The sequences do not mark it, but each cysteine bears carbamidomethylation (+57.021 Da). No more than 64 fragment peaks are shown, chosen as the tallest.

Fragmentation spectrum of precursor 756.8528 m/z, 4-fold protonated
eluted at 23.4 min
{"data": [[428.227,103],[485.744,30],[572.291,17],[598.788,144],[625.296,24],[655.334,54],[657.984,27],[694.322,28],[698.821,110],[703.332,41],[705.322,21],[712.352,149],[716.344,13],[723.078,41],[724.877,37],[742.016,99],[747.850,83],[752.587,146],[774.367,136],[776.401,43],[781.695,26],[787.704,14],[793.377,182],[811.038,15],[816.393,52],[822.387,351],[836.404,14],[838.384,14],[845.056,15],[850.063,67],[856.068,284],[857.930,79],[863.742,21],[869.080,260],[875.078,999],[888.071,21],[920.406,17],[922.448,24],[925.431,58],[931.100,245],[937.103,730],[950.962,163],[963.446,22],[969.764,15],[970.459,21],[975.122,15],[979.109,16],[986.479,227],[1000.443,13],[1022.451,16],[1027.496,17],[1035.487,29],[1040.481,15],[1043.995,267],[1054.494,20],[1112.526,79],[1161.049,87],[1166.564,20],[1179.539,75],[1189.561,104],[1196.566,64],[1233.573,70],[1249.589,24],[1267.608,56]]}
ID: TNWGTSGPHDAGEYKNLPEDTEFFRR
Est. probability: 99%
Mods: none
Formula: C133H190N38O44
Monoisotopic mass: 3023.3798 Da
Precursor mass error: +0.8 ppm
Bonds covered: 20 of 25
Measured neutral mass: 3023.382 Da
Fragment ions: 875.078 [y23^3], 937.103 [y24^3], 822.387 [y21^3], 856.068 [y22^3], 1043.995 [y17^2], 986.479 [y16^2], 793.377 [y20^3], 950.962 [y15^2], 712.352 [y11^2], 752.587 [p-17^4], 598.788 [y9^2], 774.367 [y19^3], 1189.561 [y20^2], 428.227 [y6^2], 742.016 [y18^3], 1161.049 [y19^2], 1112.526 [y18^2], 857.930 [y13^2], 1179.539 [y9-17], 1196.566 [y9], 655.334 [y10^2], 776.401 [y12^2], 485.744 [y7^2], 1035.487 [y17-17^2], 657.984 [y16^3], 922.448 [y14^2], 963.446 [b18^2], 572.291 [y13^3], 920.406 [b9-18], 975.122 [y25^3]

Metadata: The sample was taken from Arabidopsis thaliana. Sample details: material: rosette leaf, StrepTactin affinity eluate. The proteins had been digested by trypsin. Instrument | Q Exactive.